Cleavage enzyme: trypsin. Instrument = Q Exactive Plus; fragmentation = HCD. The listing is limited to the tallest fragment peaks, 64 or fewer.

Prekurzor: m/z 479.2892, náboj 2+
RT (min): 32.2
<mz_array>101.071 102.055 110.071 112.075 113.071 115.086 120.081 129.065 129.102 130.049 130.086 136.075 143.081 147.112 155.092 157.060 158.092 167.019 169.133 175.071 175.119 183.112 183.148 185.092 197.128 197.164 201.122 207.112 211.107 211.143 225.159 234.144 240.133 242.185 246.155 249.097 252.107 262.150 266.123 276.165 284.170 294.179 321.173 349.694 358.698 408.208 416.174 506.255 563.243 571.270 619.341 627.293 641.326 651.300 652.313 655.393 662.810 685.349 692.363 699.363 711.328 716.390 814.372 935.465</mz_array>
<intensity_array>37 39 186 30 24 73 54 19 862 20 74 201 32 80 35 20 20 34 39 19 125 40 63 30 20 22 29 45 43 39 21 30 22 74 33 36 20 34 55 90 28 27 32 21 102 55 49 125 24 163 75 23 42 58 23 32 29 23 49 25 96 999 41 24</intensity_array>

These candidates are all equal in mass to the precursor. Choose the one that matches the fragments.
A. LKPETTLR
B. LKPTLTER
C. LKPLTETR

Candidate C. How many b and y ions match? 5 for A, 5 for B and 7 for C.

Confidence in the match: near certain, 98%
Fragment assignments: 716.39: y6, 175.12: y1, 506.26: y4, 358.70: y6++, 276.17: y2, 619.34: y5, 242.19: b2, 102.06: immonium E, 699.36: y6-NH3, 349.69: y6-H2O++, 225.16: b2-NH3, 158.09: y1-NH3